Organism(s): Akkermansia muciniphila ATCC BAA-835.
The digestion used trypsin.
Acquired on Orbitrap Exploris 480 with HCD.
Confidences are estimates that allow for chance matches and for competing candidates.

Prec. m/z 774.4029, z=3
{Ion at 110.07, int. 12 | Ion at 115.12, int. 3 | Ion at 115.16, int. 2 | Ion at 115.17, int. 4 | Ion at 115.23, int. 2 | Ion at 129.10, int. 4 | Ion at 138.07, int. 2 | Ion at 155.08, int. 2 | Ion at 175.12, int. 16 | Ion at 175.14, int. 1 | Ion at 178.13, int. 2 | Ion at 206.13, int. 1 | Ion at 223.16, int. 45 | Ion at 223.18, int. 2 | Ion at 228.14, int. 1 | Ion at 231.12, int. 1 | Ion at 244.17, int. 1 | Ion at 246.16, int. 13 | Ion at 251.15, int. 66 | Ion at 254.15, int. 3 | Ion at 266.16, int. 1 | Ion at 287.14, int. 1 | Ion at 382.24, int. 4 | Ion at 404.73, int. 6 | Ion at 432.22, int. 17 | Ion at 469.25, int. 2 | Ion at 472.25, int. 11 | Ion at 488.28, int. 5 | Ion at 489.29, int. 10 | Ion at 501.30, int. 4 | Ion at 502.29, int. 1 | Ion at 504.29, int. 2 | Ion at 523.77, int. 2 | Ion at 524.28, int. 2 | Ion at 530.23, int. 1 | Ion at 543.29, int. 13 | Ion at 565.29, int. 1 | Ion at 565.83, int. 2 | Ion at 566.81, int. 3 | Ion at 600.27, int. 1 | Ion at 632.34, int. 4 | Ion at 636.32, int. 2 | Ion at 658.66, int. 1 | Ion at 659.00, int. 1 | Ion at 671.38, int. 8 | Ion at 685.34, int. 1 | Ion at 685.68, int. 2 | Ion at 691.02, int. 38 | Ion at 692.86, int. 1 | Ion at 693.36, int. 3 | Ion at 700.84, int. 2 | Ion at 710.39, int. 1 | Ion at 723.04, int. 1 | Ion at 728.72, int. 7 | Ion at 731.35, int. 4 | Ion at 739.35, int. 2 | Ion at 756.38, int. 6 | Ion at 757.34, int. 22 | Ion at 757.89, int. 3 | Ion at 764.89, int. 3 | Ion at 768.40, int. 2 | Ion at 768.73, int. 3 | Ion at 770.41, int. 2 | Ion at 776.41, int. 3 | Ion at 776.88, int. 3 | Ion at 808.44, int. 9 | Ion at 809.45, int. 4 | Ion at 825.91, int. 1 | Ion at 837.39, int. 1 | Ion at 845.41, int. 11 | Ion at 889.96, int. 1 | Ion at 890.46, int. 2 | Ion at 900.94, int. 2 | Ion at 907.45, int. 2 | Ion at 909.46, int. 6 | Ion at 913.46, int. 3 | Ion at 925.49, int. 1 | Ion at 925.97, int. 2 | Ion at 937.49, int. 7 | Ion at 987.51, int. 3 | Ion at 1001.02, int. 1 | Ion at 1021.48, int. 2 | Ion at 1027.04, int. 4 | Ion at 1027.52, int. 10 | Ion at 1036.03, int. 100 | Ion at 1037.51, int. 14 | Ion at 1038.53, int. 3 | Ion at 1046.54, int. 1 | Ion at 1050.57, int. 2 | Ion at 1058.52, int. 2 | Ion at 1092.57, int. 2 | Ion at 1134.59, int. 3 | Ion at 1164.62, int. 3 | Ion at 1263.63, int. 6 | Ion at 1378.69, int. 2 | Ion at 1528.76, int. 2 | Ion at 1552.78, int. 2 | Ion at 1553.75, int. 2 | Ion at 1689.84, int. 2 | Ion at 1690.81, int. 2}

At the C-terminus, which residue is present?
R = arginine.

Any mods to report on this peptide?
Affirmative: propionamide on C8.

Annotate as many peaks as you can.
110.07 = imm. H | 155.08 = internal PG | 175.12 = y1 | 223.16 = a2 | 228.14 = internal NI | 246.16 = y2 | 251.15 = b2 | 254.15 = internal PGV | 266.16 = internal KH | 382.24 = internal PGVK | 404.73 = y7^2+ | 469.25 = y8^2+ | 472.25 = y4 | 504.29 = b5 | 543.29 = y5 | 632.34 = y11^2+ | 636.32 = b11^2+ | 671.38 = y6 | 691.02 = y18^3+ | 692.86 = b12^2+ | 728.72 = y19^3+ | 768.40 = precursor-18^3+ | 768.73 = precursor-17^3+ | 776.88 = y13^2+ | 808.44 = y7 | 825.91 = b14^2+ | 845.41 = y14^2+ | 889.96 = b15^2+ | 900.94 = y15-17^2+ | 909.46 = y15^2+ | 925.49 = b16^2+ | 937.49 = y8 | 987.51 = y17^2+ | 1027.04 = y18-18^2+ | 1027.52 = y18-17^2+ | 1036.03 = y18^2+ | 1038.53 = b18^2+ | 1050.57 = y9 | 1058.52 = b9 | 1092.57 = y19^2+ | 1164.62 = y10 | 1378.69 = y12 | 1552.78 = y13 | 1689.84 = y14

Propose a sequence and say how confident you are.
HLPGVKHC(pam)DVNIEHKAPEAR
Confidence in the match: 0.90
Other contenders: none